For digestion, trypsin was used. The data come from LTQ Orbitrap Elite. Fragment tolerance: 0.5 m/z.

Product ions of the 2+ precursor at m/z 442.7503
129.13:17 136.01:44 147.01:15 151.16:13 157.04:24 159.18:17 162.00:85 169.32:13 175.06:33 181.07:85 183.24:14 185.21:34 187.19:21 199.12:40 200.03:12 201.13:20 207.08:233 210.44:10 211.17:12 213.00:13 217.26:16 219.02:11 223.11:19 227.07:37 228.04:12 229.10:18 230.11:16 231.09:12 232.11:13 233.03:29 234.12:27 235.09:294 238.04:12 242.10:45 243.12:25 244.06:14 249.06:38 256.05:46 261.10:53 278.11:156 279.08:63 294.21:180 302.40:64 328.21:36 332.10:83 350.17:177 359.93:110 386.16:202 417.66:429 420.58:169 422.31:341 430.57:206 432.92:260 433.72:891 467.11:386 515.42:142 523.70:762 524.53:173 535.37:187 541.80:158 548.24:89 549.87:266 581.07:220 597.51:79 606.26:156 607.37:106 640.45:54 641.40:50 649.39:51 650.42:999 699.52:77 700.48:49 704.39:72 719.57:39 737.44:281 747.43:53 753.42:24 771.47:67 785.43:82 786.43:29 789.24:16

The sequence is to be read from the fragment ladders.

The neutral mass calculated from the precursor m/z 442.7503 and charge 2+ is 883.486 Da.

The y-ion series, read from the C-terminus, with a start of 19.018 (water plus a proton):
y? 181.07: +162.05 = an unassigned stretch
y? 294.21: +113.14 = L/I
y? 422.31: +128.10 = K/Q
y? 535.37: +113.06 = L/I
y? 650.42: +115.05 = D
y? 737.44: +87.02 = S
Mass difference, last y ion to MH+: 147.05 = F

b series | from N-terminus | start H+ (1.007):
b? 235.09: +234.08 = an unassigned stretch
b? 350.17: +115.08 = D
b? 704.39: +354.22 = an unassigned stretch
From: last b ion; to: whole peptide (MH+ - H2O); difference: 162.09 = an unassigned stretch

These singly charged ions give only part of the sequence: FSDL(K/Q)L(162.05 Da). L stands for leucine or isoleucine, which have the same mass.

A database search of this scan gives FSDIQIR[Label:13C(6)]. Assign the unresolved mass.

R[Label:13C(6)] weighs 162.121, for the gap of 162.05.
The whole peptide comes to 883.486 Da, against 883.486 measured.

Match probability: 99%
Peak annotations: 181.07 -> y1, 207.08 -> a2, 235.09 -> b2, 294.21 -> y2, 332.10 -> b3-H2O, 350.17 -> b3, 422.31 -> y3, 433.72 -> p-H2O++, 535.37 -> y4, 650.42 -> y5, 704.39 -> b6, 737.44 -> y6